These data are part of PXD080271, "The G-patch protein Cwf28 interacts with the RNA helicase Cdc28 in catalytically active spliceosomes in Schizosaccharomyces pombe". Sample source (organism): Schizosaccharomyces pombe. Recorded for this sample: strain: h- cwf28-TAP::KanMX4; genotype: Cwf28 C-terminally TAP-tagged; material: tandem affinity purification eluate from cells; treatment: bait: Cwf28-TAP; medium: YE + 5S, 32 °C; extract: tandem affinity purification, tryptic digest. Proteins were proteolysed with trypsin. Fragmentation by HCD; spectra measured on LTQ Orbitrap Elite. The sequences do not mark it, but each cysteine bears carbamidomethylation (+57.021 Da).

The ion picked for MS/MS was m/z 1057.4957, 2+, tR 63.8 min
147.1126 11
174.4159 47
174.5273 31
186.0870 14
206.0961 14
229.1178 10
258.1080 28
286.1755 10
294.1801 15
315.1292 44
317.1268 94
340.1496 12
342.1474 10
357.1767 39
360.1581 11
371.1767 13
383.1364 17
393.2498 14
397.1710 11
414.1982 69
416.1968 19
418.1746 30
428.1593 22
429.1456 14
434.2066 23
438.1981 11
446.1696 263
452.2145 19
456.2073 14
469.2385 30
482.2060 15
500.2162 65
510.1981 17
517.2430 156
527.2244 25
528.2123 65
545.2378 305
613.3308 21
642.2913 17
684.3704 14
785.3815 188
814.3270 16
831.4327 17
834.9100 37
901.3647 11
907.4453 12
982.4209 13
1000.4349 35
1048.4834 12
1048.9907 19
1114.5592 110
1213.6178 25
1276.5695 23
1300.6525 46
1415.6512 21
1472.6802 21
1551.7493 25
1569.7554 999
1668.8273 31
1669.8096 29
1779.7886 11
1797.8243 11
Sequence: MGQEVPGDSVGPEFAGYVFK (99%)
Modified residues: none
Elemental formula: C96H140N22O30S
Calculated mass: 2112.9826 Da
Precursor mass error: -2.7 ppm
Matched intensity: 86%
Cleavages seen: 13 of 19
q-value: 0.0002
Observed mass: 2112.977 Da
Ions assigned:
147.1126 y1
186.0870 int GQ
229.1178 int EV
258.1080 int QE
294.1801 y2
315.1292 int GQE
317.1268 b3
357.1767 int QEV
393.2498 y3
414.1982 int GQEV
418.1746 a4
428.1593 b4-H2O
429.1456 b4-NH3
446.1696 b4
456.2073 int PGDSV
517.2430 a5
527.2244 b5-H2O
528.2123 b5-NH3
545.2378 b5
613.3308 y5
642.2913 b6
684.3704 y6
785.3815 y15++
814.3270 b8
831.4327 y7
834.9100 y16++
901.3647 b9
982.4209 b10-H2O
1000.4349 b10
1048.4834 p-H2O++
1048.9907 p-NH3++
1114.5592 y10
1213.6178 y11
1300.6525 y12
1472.6802 y14
1551.7493 y15-H2O
1569.7554 y15
1668.8273 y16